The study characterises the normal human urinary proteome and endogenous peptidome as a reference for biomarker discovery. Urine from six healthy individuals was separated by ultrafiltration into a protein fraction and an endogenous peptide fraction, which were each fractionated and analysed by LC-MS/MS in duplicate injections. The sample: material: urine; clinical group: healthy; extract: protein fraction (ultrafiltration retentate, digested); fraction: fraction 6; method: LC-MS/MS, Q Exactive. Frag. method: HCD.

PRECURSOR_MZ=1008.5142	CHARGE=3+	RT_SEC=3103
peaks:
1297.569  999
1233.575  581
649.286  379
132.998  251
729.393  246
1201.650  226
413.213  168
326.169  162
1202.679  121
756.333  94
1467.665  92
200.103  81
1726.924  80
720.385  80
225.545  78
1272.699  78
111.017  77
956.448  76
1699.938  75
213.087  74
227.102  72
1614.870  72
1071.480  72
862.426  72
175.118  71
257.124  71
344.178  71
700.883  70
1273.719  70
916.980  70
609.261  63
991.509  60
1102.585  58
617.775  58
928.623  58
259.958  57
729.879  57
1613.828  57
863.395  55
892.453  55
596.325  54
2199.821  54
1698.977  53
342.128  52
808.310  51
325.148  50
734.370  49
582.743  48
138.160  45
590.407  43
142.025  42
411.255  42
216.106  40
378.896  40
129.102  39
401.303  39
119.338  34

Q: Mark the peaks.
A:
  175.12 y1
  609.26 y5
  756.33 y6
  956.45 y8
  1071.48 y9
  1297.57 y11
  649.29 y11^2+
  1467.67 y13
  344.18 b3
  1102.59 b9
  1201.65 b10
  1272.70 b11
  700.88 b12^2+
  729.39 b13^2+
  1726.92 b16
  892.45 y8-64
  1233.58 y11-64
  213.09 b2-18
  326.17 b3-18
  720.39 b13-18^2+
  200.10 internal AQ
  227.10 internal PE
  257.12 internal AQG
  342.13 internal PED

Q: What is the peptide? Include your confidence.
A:
  ETLLQDFRVVAQGVGIPEDSIFTM(+15.99)ADR	99%

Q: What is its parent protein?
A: Protein AMBP (AMBP, P02760), residues 159 to 185.

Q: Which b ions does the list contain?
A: b3, b9, b10, b11, b12, b13 and b16.

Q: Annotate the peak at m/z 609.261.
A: What appears at m/z 609.261 is y5, namely the last 5 residues (TMADR), charge 1+.

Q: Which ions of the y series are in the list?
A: y1, y5, y6, y8, y9, y11 and y13.